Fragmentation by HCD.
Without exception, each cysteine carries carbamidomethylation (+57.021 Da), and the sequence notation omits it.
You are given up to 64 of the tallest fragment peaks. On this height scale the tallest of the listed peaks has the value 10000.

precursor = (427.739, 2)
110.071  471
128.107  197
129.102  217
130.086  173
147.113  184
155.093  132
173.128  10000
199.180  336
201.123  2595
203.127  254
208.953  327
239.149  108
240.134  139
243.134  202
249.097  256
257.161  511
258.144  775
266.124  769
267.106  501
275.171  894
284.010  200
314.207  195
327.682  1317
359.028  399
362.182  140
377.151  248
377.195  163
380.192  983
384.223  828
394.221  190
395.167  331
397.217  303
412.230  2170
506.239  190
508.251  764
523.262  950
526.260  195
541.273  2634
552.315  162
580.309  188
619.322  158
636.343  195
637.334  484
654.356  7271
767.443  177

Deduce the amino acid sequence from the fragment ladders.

Neutral mass 853.463 Da (precursor m/z 427.739, 2+).

The y ladder begins at 19.018 (water plus a proton) and is read from the C-terminus:
y1 147.113: +128.095 = K
y2 275.171: +128.058 = Q
y3 412.230: +137.059 = H
y4 541.273: +129.043 = E
y5 654.356: +113.083 = L/I
y6 767.443: +113.087 = L/I
MH+ minus the last y ion: 87.03 = S

b ions read from the N-terminal end; the starting point is a proton (1.007):
b2 201.123: +200.116 = a gap, perhaps L/I + S, or T + V
b3 314.207: +113.084 = L/I
b5 580.309: +266.102 = a gap, perhaps E + H
From the last b ion up to MH+ less water: 256.15 = a gap, perhaps K + Q

The match is the peptide SLIEHQK. Its calculated mass is 853.466 Da. The ladders do not distinguish L from I.

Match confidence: 99%
Peak annotations: {"y1": 147.113, "y2": 275.171, "y3": 412.230, "y4": 541.273, "y5": 654.356, "y5^2": 327.682, "y6": 767.443, "y6^2": 384.223, "b2": 201.123, "b3": 314.207, "b5": 580.309, "y1-H2O": 129.102, "y1-NH3": 130.086, "y2-H2O": 257.161, "y2-NH3": 258.144, "y3-H2O": 394.221, "y4-H2O": 523.262, "y5-H2O": 636.343, "y5-NH3": 637.334, "a2": 173.128, "a5": 552.315, "int IE": 243.134, "int EH-H2O": 249.097, "int HQ": 266.124, "int EH": 267.106, "int IEH-H2O": 362.182, "int IEH": 380.192, "int EHQ": 395.167, "int IEHQ": 508.251, "H immonium": 110.071}